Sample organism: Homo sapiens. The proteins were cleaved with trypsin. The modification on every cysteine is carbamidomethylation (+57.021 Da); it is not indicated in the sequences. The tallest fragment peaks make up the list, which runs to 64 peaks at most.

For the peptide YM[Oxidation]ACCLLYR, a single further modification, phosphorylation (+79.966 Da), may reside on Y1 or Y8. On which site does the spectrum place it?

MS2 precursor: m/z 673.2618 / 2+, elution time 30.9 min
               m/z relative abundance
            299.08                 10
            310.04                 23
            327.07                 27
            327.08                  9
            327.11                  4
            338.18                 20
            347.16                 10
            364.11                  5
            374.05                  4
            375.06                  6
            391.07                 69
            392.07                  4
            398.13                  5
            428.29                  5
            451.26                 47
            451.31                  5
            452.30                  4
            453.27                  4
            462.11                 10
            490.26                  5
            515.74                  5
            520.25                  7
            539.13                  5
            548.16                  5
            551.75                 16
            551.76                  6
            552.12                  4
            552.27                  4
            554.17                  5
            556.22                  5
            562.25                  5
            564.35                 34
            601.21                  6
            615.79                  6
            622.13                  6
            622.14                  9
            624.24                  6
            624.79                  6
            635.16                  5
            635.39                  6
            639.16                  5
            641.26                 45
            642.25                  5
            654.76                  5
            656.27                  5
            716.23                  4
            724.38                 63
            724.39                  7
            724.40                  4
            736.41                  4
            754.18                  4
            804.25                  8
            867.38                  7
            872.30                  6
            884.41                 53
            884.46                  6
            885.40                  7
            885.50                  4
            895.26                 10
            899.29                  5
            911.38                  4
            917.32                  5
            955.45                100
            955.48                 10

Placement on Y1 fits b(2) at 391.07, y(5) at 724.38 and y(7) at 955.45; placement on Y8 does not. The modification is assigned to Y1: Y[Phospho]M[Oxidation]ACCLLYR.

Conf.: 99%
Fragment assignments:
- 338.18: y(2) +YR
- 451.26: y(3) +L
- 564.35: y(4) +L
- 724.38: y(5) +C
- 884.41: y(6) +C
- 955.45: y(7) +A
- 551.75: y(8)²⁺ +M[Oxidation]
- 391.07: b(2) +Y[Phospho]M[Oxidation]
- 462.11: b(3) +A
- 622.14: b(4) +C
- 895.26: b(6) +CL
- 867.38: y(6)-NH3
- 327.07: b(2)-CH4SO
- 641.26: precursor-CH4SO²⁺